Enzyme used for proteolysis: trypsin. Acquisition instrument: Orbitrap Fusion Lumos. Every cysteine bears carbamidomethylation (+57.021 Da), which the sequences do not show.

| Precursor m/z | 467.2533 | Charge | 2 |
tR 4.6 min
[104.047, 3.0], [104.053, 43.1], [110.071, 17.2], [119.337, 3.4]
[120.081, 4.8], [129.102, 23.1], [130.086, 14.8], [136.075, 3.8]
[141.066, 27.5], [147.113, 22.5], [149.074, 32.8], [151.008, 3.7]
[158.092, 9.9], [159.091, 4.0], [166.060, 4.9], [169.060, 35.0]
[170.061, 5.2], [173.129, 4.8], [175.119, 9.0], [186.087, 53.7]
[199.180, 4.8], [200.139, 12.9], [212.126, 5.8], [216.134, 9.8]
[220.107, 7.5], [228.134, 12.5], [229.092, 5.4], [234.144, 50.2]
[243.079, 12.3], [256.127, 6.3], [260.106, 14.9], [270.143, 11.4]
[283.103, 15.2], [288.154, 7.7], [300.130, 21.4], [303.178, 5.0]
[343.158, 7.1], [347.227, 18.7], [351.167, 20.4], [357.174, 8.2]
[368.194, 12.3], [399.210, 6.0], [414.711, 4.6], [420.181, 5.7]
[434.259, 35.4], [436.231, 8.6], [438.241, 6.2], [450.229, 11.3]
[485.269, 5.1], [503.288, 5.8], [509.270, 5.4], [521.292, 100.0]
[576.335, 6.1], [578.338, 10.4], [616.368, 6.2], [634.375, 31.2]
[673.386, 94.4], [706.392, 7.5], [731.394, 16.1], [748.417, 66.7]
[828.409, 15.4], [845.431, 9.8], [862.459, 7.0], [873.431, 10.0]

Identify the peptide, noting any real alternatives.
ANNLSSLSK [99%]

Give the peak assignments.
521.292: y5+
748.417: y7+
186.087: b2+
234.144: y2+
434.259: y4+
169.060: b2-NH3+
634.375: y6+
129.102: y1-H2O+
147.113: y1+
300.130: b3+
347.227: y3+
731.394: y7-NH3+
283.103: b3-NH3+
130.086: y1-NH3+
200.139: int. NL-CO
228.134: int. NL
270.143: int. LSS-H2O
158.092: a2+
845.431: y8-NH3+
216.134: y2-H2O+
288.154: int. LSS
862.459: y8+
616.368: y6-H2O+
229.092: int. NN

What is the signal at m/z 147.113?
The annotation at m/z 147.113 is y1+, which stands for the last residue (K), charge 1+.